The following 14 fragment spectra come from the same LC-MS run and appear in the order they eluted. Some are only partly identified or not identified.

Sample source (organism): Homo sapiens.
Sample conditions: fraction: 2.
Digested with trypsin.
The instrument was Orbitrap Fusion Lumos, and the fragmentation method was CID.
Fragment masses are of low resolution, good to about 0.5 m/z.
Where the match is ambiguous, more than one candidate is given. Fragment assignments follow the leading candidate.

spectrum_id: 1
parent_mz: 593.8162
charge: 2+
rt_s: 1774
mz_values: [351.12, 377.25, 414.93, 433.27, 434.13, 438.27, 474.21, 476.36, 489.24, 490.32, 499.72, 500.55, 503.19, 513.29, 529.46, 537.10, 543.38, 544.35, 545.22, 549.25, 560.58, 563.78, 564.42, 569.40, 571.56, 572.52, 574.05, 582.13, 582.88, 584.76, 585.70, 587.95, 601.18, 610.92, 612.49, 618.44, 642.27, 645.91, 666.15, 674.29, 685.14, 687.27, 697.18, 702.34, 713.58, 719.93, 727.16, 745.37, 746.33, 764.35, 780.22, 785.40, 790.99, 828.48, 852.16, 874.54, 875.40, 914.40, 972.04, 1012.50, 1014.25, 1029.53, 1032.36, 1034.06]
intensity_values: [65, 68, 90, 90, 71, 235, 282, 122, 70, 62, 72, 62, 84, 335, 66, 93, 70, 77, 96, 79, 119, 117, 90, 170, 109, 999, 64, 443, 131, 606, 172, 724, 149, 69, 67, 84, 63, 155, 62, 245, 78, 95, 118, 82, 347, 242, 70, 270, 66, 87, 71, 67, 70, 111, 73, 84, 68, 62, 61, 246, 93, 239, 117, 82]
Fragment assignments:
513.29	y5
642.27	y6 +E
713.58	y7 +A
828.48	y8 +D
414.93	y8 2+
474.21	b2 +[TMT6plex]-ED
545.22	b3 +A
674.29	b4 +E
745.37	b5 +A
1012.50	b8 +PGI
584.76	p-H2O 2+
746.33	b5 isotope
Hits:
1) [TMT6plex]-EDAEAPGIR 80%

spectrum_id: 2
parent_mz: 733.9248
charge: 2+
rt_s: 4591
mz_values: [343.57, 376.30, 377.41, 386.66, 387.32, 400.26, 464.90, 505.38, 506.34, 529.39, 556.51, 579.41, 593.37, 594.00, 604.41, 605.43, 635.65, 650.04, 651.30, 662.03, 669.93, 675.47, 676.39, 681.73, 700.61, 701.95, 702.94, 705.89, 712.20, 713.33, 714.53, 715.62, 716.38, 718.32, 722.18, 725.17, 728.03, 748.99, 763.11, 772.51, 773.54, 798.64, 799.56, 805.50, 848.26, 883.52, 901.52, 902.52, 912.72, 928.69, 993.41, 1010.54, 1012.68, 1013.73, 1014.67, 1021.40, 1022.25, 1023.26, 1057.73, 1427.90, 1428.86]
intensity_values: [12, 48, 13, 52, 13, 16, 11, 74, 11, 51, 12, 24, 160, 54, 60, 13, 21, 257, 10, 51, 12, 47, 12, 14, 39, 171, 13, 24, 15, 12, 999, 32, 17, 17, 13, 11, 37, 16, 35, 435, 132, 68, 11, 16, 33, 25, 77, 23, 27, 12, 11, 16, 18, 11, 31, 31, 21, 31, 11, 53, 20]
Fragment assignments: nothing assigned
Hits: no confident match

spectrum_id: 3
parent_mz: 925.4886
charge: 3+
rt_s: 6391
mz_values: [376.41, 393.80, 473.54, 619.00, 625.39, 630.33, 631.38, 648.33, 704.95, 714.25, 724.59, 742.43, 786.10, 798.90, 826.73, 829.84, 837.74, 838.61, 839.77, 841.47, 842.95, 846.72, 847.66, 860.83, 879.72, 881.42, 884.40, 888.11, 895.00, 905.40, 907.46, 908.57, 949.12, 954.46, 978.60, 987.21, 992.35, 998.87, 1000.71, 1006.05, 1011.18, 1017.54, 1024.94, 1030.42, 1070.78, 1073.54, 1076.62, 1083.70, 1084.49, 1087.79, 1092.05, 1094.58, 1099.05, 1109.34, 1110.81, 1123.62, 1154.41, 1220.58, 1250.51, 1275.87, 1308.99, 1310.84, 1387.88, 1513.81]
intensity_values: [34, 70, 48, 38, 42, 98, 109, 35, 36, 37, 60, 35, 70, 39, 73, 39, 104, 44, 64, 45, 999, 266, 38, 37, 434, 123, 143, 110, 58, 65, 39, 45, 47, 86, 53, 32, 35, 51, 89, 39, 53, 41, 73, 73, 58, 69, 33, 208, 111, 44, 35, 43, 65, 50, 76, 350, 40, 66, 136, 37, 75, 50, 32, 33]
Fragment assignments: nothing assigned
Hits: unassigned

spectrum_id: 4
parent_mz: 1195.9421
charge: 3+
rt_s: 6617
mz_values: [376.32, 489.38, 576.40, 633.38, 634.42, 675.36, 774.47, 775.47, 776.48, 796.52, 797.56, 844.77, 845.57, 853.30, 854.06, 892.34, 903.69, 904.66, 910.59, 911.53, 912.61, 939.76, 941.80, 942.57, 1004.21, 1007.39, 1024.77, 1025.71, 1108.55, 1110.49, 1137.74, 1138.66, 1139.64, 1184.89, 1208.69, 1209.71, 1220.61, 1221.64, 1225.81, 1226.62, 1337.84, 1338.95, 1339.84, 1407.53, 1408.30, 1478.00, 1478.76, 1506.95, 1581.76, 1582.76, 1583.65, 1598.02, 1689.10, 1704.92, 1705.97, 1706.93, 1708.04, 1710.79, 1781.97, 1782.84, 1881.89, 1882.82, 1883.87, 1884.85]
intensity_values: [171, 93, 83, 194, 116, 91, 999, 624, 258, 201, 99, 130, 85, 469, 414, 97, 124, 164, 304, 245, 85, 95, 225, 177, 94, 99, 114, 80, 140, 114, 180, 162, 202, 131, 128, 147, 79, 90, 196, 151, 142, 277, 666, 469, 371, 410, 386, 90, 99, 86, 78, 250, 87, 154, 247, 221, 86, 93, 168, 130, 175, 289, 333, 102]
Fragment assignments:
376.32	y1 +K[TMT6plex]
489.38	y2 +L
576.40	y3 +S
633.38	y4 +G
796.52	y5 +Y
910.59	y6 +N
1137.74	y8 +NL
1208.69	y9 +A
1704.92	y14
853.30	y14 2+
903.69	y15 2+ +T
1506.95	y26 2+
675.36	b5
774.47	b6 +V
1220.61	b10
1881.89	b16
941.80	b16 2+
1338.95	b24 2+
1024.77	b18-H2O 2+
775.47	b6 isotope
797.56	y5 isotope
1138.66	y8 isotope
Hits:
1) [TMT6plex]-SAGETVPEGYTC[Carbamidomethyl]VEATPSALQANLNYGSLK[TMT6plex] 90%
Mass error: -0.8 ppm
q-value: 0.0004

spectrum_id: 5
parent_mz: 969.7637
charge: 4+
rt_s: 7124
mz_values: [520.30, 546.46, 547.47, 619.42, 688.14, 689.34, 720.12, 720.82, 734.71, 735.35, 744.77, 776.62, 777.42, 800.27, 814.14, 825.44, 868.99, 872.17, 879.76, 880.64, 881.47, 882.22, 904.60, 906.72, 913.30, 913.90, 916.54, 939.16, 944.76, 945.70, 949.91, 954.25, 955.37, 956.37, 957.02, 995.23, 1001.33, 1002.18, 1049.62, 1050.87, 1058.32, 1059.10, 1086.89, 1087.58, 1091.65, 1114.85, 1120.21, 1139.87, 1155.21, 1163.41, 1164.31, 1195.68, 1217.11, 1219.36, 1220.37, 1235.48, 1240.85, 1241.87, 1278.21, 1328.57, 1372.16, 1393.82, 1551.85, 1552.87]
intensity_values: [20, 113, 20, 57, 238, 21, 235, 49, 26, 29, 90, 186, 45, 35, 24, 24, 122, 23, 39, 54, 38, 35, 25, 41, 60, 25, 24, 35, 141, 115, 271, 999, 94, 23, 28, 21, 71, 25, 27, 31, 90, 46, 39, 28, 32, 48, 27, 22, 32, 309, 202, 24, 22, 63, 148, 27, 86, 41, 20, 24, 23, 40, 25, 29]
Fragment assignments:
520.30	y3 +SGK[TMT6plex]
619.42	y4 +V
1091.65	y6 +K[TMT6plex]D
546.46	y6 2+
944.76	y12 2+
1058.32	y14 2+ +NI
1114.85	y15 2+ +L
1163.41	y16 2+ +P
720.12	b9 2+
1551.85	b10 +L
776.62	b10 2+
995.23	b14 2+
916.54	b4-H2O
1552.87	b10 isotope
Hits:
1) [TMT6plex]-K[TMT6plex]LM[Oxidation]SSNSTDLPLNIEC[Carbamidomethyl]FMNDK[TMT6plex]DVSGK[TMT6plex] 99%
Mass error: -0.9 ppm
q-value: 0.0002

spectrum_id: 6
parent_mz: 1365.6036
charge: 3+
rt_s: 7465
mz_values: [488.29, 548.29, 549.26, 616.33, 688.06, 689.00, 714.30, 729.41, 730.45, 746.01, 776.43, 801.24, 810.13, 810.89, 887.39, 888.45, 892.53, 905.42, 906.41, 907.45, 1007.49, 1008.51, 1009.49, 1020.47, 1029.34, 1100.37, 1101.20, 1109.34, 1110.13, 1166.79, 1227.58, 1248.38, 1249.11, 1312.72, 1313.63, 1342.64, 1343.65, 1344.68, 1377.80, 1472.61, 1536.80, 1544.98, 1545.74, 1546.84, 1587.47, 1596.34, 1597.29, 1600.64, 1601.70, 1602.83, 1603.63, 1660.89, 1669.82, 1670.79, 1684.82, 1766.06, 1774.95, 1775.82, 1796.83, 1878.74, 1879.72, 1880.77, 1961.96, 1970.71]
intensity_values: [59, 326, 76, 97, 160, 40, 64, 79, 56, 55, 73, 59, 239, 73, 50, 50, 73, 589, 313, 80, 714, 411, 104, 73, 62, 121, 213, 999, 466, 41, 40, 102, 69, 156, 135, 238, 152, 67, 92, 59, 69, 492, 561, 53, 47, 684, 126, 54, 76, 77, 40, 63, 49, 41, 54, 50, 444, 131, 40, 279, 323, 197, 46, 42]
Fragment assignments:
548.29	y4
776.43	y6 +LD
905.42	y7 +E
1020.47	y8 +D
688.06	y11 2+ +RVV
810.13	y13 2+ +ED
1109.34	y18 2+
1166.79	y19 2+ +D
1248.38	y20 2+ +Y
1312.72	y21 2+ +E
1544.98	y25 2+
488.29	b2 +[TMT6plex]-EE
616.33	b3 +Q
729.41	b4 +L
892.53	b5 +Y
1007.49	b6 +D
1227.58	b8 +GY
1342.64	b9 +D
1600.64	b11 +EE
1878.74	b13 +YD
887.39	y7-H2O
1472.61	y12-NH3
1601.70	y13-NH3
1100.37	y18-H2O 2+ or y18-NH3 2+
549.26	y4 isotope
906.41	y7 isotope
1008.51	b6 isotope
1343.65	b9 isotope
1602.83	y13-NH3 isotope
1879.72	b13 isotope
Hits:
1) [TMT6plex]-EEQLYDGYDEEYDC[Carbamidomethyl]PILDEDRVVDELDNQMR 99%
Mass error: +0.1 ppm
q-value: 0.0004

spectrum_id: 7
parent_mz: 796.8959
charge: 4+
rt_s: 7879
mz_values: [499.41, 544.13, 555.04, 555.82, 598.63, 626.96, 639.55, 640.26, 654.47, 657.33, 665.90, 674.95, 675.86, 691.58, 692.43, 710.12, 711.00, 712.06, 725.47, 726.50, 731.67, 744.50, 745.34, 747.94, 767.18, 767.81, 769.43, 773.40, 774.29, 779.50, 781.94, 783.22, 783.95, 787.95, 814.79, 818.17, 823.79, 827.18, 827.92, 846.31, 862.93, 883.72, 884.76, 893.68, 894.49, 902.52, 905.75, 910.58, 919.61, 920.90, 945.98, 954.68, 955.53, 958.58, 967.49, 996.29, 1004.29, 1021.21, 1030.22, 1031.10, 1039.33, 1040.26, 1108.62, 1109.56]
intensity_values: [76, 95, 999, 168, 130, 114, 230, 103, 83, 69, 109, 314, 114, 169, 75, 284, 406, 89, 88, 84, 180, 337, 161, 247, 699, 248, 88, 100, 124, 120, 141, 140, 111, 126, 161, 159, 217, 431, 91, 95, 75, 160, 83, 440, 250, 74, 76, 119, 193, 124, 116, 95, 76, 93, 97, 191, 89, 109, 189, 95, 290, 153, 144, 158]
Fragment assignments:
657.33	y5
744.50	y6 +S
1108.62	y10
555.04	y10 2+
747.94	y14 2+
827.18	y16 2+ +GT
883.72	y17 2+ +I
954.68	y19 2+ +AA
1004.29	y20 2+ +V
773.40	b5
674.95	b11 2+
902.52	b16 2+
893.68	b16-H2O 2+
745.34	y6 isotope
Hits:
1) [TMT6plex]-DTPTESSC[Carbamidomethyl]AVAAIGTLEGSPPGISTSFFR 99%
Mass error: -1.6 ppm
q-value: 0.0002

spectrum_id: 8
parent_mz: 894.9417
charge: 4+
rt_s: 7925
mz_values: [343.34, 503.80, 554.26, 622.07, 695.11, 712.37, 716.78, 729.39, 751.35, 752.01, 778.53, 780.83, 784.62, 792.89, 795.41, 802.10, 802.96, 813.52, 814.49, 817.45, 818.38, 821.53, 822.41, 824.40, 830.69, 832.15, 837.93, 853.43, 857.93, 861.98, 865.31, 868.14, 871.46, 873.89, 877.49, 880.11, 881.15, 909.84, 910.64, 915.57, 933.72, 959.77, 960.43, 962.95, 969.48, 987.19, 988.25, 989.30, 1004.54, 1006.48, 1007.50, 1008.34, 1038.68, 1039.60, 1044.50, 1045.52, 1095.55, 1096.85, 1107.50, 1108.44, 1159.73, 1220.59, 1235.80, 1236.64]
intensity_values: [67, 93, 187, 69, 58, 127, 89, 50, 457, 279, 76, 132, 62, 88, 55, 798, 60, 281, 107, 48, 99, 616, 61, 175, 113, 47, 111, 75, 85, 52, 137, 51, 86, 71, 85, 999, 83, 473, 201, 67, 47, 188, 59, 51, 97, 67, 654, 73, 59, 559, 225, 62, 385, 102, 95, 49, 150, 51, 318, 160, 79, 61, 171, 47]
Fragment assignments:
778.53	y7
1006.48	y9 +PM
503.80	y9 2+
1107.50	y10 +T
554.26	y10 2+
1220.59	y11 +I
909.84	y17 2+
959.77	y18 2+ +V
988.25	y19 2+ +G
1038.68	y20 2+ +T
343.34	b1 +[TMT6plex]-L
729.39	b5
915.57	b7 +SV
1044.50	b8 +E
802.10	b13 2+
830.69	b14 2+ +G
880.11	b15 2+ +V
1235.80	b22 2+
1007.50	y9 isotope
1045.52	b8 isotope
1108.44	y10 isotope
Hits:
1) [TMT6plex]-LPGTMSVESEQLTGVPLDDSAITPMC[Carbamidomethyl]EVTGGR 90%
Mass error: +0.5 ppm
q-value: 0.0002

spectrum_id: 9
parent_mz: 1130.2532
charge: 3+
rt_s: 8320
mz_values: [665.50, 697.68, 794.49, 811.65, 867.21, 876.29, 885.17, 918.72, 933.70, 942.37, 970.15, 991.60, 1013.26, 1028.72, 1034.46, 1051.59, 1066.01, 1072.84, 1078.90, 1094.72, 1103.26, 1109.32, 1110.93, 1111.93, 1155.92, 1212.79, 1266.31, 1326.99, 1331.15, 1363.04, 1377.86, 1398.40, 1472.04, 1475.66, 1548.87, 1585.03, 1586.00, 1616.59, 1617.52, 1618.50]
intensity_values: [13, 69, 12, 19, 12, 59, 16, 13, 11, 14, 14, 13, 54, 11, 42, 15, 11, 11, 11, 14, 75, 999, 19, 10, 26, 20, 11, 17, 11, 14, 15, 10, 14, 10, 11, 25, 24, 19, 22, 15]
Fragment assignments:
697.68	y8 2+
876.29	y11 2+ +ELD
1155.92	y14 2+ +SK[TMT6plex]D
1034.46	y21 3+
1103.26	y13-H2O 2+
Hits:
1) [Acetyl]-MDEM[Oxidation]ATTQISK[TMT6plex]DELDELK[TMT6plex]EAFAK[TMT6plex] 50%
2) [Acetyl]-M[Oxidation]DEMATTQISK[TMT6plex]DELDELK[TMT6plex]EAFAK[TMT6plex] 50%

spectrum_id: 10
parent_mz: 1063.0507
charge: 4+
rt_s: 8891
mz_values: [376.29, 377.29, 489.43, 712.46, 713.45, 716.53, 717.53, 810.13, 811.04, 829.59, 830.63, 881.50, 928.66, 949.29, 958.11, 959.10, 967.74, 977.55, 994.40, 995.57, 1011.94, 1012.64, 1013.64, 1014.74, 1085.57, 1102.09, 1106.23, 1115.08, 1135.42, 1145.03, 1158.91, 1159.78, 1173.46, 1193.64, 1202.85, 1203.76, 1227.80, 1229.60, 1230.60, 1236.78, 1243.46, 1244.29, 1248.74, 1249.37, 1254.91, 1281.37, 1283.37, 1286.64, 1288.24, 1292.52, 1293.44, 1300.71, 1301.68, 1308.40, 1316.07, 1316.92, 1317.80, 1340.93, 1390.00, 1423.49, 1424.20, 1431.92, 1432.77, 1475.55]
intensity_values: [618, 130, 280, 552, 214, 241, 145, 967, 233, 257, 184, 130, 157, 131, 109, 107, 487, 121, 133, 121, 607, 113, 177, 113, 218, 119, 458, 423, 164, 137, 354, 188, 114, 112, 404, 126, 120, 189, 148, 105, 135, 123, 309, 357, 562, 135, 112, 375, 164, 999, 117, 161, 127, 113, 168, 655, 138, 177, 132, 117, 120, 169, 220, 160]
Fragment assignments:
376.29	y1 +K[TMT6plex]
489.43	y2 +I
716.53	y4 +NL
829.59	y5 +L
928.66	y6 +V
1011.94	y17 2+
1158.91	y19 2+ +FM[Oxidation]
1390.00	y24 2+
1475.55	y26 2+ +GN
712.46	b5
1013.64	b8 +PGM[Oxidation]
1229.60	b10 +SE
1300.71	b11 +A
810.13	b14 2+ +GNF
967.74	b18 2+
1340.93	b25 2+
1431.92	b27-H2O 2+
377.29	y1 isotope
713.45	b5 isotope
717.53	y4 isotope
1014.74	b8 isotope
1230.60	b10 isotope
1301.68	b11 isotope
Hits:
1) [TMT6plex]-APISNPGM[Oxidation]SEAGNFGGNSFM[Oxidation]PANGLTVAQNQVLNLIK[TMT6plex] 90%
Mass error: +0.6 ppm
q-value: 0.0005

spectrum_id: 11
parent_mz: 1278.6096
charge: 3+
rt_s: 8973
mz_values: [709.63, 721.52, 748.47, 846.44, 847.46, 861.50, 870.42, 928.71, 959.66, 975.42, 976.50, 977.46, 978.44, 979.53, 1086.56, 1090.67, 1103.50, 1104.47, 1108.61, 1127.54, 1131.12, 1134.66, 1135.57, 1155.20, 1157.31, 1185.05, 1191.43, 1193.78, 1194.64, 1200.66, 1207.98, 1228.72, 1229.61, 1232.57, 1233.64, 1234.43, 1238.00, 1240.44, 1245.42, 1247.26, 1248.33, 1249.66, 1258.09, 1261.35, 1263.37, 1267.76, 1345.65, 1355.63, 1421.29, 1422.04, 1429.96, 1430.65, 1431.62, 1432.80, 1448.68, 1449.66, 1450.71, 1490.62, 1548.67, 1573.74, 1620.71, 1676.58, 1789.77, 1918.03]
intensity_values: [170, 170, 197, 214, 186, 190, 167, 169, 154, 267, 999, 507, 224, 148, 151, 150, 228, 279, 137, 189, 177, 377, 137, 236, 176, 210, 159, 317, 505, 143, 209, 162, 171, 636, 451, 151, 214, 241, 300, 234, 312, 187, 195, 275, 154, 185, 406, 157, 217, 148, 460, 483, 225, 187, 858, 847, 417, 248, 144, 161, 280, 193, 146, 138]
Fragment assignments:
846.44	y6
975.42	y7 +E
1103.50	y8 +Q
1232.57	y9 +E
1345.65	y10 +I
959.66	y15 2+
1193.78	y19 2+
748.47	b4
861.50	b5 +I
976.50	b6 +D
1134.66	b8 +GT
1448.68	b10 +WQ
1245.42	b19 2+
1430.65	b22 2+ +IEQ
977.46	b6 isotope
1135.57	b8 isotope
1233.64	y9 isotope
1449.66	b10 isotope
Hits:
1) [TMT6plex]-GQWFIDGTWQPLEEEESNLIEQEHLNC[Carbamidomethyl]FR 90%
Mass error: +2.0 ppm
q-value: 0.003

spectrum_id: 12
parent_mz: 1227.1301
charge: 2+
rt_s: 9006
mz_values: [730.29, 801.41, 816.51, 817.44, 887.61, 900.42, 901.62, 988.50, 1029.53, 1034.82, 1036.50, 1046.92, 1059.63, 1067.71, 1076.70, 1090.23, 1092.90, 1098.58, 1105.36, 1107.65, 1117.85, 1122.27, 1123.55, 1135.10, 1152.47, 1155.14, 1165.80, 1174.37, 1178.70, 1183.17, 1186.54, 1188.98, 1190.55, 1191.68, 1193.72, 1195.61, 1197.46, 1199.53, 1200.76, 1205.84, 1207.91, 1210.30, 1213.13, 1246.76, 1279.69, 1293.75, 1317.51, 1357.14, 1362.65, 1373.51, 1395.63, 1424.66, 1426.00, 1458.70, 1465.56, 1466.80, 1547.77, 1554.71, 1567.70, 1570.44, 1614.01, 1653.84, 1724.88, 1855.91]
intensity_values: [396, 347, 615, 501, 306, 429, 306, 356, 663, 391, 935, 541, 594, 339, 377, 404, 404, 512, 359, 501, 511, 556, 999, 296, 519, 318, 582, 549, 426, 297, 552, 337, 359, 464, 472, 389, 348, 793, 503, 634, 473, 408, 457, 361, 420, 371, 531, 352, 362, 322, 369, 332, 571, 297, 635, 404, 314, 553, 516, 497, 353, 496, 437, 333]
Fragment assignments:
816.51	y7
887.61	y8 +A
988.50	y9 +T
1059.63	y10 +A
1190.55	y11 +M
1424.66	y13 +SF
730.29	b5
801.41	b6 +A
900.42	b7 +V
1029.53	b8 +E
1098.58	b9-H2O
901.62	b7 isotope
Hits:
1) [TMT6plex]-NPSAMAVESFMATAPFVQIGR 90%
Mass error: +0.4 ppm
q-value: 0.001

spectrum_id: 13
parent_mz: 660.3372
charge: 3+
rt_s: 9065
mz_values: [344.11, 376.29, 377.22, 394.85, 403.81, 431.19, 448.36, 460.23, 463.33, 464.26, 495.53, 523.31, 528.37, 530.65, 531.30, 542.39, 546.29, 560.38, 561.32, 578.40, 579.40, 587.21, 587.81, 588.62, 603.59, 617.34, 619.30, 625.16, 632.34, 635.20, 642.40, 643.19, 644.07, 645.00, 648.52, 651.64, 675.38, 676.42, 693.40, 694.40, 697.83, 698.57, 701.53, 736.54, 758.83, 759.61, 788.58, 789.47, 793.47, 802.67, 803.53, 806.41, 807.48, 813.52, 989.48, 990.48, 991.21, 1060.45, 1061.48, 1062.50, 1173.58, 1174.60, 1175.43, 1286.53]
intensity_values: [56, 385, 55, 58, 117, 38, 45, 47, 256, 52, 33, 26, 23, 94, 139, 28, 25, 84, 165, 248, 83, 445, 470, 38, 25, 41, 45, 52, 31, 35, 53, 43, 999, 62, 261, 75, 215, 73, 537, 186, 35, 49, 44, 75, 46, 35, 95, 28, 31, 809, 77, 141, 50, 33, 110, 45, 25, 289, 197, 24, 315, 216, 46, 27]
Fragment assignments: nothing assigned
Hits: no confident match

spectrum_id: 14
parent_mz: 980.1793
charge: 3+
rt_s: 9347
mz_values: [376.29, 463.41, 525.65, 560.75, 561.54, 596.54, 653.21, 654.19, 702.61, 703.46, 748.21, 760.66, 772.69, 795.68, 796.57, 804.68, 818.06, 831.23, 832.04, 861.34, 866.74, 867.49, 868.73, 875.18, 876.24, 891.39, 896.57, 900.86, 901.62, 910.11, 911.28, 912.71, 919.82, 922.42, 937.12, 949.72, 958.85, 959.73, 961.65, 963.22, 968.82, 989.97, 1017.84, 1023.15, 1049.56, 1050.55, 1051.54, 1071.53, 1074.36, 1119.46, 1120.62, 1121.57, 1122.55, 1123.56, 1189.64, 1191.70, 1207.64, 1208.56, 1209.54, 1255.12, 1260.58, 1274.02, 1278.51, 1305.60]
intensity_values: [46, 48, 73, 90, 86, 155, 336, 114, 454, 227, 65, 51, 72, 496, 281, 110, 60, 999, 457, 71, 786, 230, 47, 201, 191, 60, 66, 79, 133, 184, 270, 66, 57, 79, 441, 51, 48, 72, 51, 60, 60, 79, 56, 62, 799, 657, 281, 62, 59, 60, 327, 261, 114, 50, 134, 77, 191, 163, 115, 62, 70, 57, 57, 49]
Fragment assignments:
376.29	y1 +K[TMT6plex]
463.41	y2 +S
1207.64	y9
818.06	y14 2+
1191.70	b10
596.54	b10 2+
702.61	b12 2+ +LV
795.68	b14 2+ +DA
831.23	b15 2+ +A
866.74	b16 2+ +A
1260.58	y10-H2O
560.75	y8 2+ or b9 2+
910.11	y16 2+ or b17 2+
1049.56	y7 or b8
1120.62	y8 or b9
1208.56	y9 isotope
Hits:
1) [TMT6plex]-YNTAADALAALVDAAASAPQM[Oxidation]DVSK[TMT6plex] 90%
Mass error: +0.0 ppm
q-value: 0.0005